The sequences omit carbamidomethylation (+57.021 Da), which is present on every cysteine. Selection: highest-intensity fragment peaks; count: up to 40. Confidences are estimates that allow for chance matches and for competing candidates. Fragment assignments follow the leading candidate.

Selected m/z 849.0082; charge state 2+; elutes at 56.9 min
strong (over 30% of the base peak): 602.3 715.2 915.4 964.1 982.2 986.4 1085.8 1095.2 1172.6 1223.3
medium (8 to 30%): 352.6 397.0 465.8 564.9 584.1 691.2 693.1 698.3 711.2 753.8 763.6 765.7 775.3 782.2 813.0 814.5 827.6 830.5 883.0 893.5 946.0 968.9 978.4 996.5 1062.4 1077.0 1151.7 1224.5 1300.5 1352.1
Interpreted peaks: 602.3 (y_5); 715.2 (y_6); 814.5 (y_7); 915.4 (y_8); 986.4 (y_9); 1085.8 (y_10); 1172.6 (y_11); 1300.5 (y_12); 397.0 (b_4); 711.2 (b_7); 782.2 (b_8); 982.2 (b_10); 698.3 (y_6-NH3); 693.1 (b_7-H2O); 584.1 (a_6 or y_5-H2O)
Rank 1: LALVQSVATVLQEGLR
How sure: almost certain
Could also be: none found
Mods: none
Chemical formula: C75H133N21O23
Monoisotopic mass: 1695.9883 Da
Precursor mass error: +8.0 ppm
Bonds covered: 8 of 15
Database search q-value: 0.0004
Protein match: Arginine--tRNA ligase (argS, A0A2T5IM40)
Position in protein: 540-555
Stretches of unproven order: L1-V4, Q12-R16

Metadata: Sample species: Trichococcus patagoniensis. Experimental condition: strain: DSM 18806T; material: cells; treatment: growth at 30 °C; extract: French press lysate, in-gel tryptic digest; fraction: gel slice b. Digest: trypsin. Precursors were fragmented using CID; instrument: LTQ Orbitrap. Fragments were measured at unit resolution, so match them within 0.5 m/z.